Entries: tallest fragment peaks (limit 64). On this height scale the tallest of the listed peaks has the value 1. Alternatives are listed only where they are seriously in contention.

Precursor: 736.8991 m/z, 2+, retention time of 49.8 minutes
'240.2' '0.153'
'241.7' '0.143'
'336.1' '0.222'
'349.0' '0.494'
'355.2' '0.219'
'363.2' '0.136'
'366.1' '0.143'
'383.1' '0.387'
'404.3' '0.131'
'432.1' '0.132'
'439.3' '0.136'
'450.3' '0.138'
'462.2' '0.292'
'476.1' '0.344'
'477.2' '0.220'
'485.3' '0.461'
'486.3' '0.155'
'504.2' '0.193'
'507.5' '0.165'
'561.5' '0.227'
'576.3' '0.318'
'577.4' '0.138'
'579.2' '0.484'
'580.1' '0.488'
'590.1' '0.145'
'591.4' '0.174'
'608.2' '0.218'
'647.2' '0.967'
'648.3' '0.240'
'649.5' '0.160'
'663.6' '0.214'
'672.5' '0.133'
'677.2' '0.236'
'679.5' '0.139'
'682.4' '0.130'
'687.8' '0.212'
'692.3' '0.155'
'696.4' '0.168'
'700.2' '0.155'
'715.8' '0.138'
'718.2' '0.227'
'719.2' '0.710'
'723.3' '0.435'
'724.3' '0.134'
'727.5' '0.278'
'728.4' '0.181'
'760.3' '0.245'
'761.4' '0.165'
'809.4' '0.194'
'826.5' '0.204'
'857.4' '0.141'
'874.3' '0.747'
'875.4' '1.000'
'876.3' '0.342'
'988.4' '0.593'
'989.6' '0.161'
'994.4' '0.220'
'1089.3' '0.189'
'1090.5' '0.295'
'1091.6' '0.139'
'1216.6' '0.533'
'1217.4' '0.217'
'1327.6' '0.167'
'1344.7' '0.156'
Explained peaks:
- 647.2: y(6)
- 874.3: y(8)
- 988.4: y(9)
- 1216.6: y(11)
- 349.0: y(3)
- 485.3: b(4)
- 576.3: y(5)
- 462.2: y(4)
- 760.3: y(7)
- 648.3: y(6)+i
- 994.4: b(9)-17
- 826.5: b(7)
- 809.4: b(7)-17
- 1327.6: y(12)-17
- 1344.7: y(12)
- 486.3: b(4)+i
- 577.4: y(5)+i
Proposed sequence: KQLDNNLANISSR
Confidence: 99%
Modified residues: none
Precursor error: +6.3 ppm
Share of listed intensity explained: 36%
Bonds covered: 9 of 12
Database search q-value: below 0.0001
Taxon: Escherichia coli
Precursor neutral mass: 1471.784 Da

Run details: Species: Escherichia coli. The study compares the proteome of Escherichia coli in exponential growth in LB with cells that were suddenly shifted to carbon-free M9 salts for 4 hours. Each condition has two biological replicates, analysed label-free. Conditions of this sample: material: cells. Digested with trypsin. Fragment spectra were generated by CID and measured on LTQ Orbitrap Elite. Fragment masses are of low resolution, good to about 0.5 m/z.